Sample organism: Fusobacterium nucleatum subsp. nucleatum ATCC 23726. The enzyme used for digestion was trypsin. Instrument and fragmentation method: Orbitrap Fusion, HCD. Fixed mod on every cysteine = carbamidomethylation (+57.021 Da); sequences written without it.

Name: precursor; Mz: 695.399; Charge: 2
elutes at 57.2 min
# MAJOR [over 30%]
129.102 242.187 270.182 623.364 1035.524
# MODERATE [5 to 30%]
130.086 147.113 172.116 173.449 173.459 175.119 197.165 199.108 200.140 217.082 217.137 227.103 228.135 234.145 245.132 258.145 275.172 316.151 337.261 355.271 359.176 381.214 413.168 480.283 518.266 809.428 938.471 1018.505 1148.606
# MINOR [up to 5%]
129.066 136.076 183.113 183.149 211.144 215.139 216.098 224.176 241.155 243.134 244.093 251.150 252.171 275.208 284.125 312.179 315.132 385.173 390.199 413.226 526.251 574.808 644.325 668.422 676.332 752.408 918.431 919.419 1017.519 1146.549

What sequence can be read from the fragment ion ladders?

The precursor's neutral mass is 1388.783 Da, given m/z 695.399 and charge 2+.

y ladder from the C-terminus, baseline water + proton = 19.018:
y1 175.119: +156.101 = R
y2 312.179: +137.060 = H
y3 413.226: +101.047 = T
y5 623.364: +210.138 = a mass that would fit L/I + P
y6 752.408: +129.044 = E
y7 809.428: +57.020 = G
y8 938.471: +129.043 = E
y9 1035.524: +97.053 = P
y10 1148.606: +113.082 = L/I
From the final y ion to the full peptide (MH+): 241.18 = a mass that would fit K + L/I

Take a proton (1.007) as the start and read the b series from the N-terminus:
b2 242.187: +241.180 = a mass that would fit K + L/I
b3 355.271: +113.084 = L/I

These steps get as far as {241.180}LPEGE{210.138}THR, leaving the gaps open. Any L could be I.

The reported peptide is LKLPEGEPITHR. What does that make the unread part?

LK weighs 241.179, for the gap of 241.180.
PI weighs 210.137, for the gap of 210.138.
The whole peptide comes to 1388.778 Da, against 1388.783 measured.

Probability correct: 0.99
Ions assigned: y1 175.119 | y2 312.179 | y3 413.226 | y5 623.364 | y6 752.408 | y7 809.428 | y8 938.471 | y9 1035.524 | y9++ 518.266 | y10 1148.606 | y10++ 574.808 | b2 242.187 | b3 355.271 | y9-H2O 1017.519 | y9-NH3 1018.505 | b2-H2O 224.176 | b3-H2O 337.261 | b9-H2O++ 480.283 | int(LP-CO) 183.149 | int(PE-CO) 199.108 | int(LP) 211.144 | int(IT) 215.139 | int(PE) 227.103 | int(PEG) 284.125 | int(PEGE) 413.168